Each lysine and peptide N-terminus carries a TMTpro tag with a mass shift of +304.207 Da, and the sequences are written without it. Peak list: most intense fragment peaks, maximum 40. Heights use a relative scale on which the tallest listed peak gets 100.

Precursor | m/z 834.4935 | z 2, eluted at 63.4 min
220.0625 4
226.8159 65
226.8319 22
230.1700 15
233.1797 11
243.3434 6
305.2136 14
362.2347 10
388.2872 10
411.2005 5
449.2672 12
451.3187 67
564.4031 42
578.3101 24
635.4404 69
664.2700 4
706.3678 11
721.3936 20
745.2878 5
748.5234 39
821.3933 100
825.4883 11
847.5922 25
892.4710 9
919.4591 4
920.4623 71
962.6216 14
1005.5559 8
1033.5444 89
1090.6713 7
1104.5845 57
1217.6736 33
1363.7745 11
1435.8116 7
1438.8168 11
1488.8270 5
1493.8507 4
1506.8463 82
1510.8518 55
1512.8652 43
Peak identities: 451.3187 -> y1 +K; 564.4031 -> y2 +L; 635.4404 -> y3 +A; 748.5234 -> y4 +I; 847.5922 -> y5 +V; 962.6216 -> y6 +D; 1090.6713 -> y7 +Q; 362.2347 -> b1 +G; 449.2672 -> b2 +S; 578.3101 -> b3 +E; 706.3678 -> b4 +Q; 821.3933 -> b5 +D; 920.4623 -> b6 +V; 1033.5444 -> b7 +I; 1104.5845 -> b8 +A; 1217.6736 -> b9 +L; 892.4710 -> a6; 1005.5559 -> a7; 825.4883 -> parent-H2O^2; 305.2136 -> whole tag
First choice: GSEQDVIALK
Match confidence: very strong, 99%
Modified residues: only the fixed ones; Formula: C61[13C]14H128N14[15N]4O23; Theoretical neutral mass: 1666.9751 Da; Precursor mass error: -1.6 ppm; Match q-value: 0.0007; From protein: ABC transporter ATP-binding protein (ssuB, Q6MJM5); Precursor neutral mass: 1666.972 Da

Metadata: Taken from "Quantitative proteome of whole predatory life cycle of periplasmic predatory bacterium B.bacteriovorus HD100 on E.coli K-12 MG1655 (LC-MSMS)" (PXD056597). The sample material stems from Bdellovibrio bacteriovorus HD100. Experimental condition: strain: HD100 and K-12 MG1655; material: cell pellet; genotype: wild type; medium: Ca/HEPES buffer. Proteins were cut into peptides with trypsin. Which instrument? Orbitrap Fusion Lumos.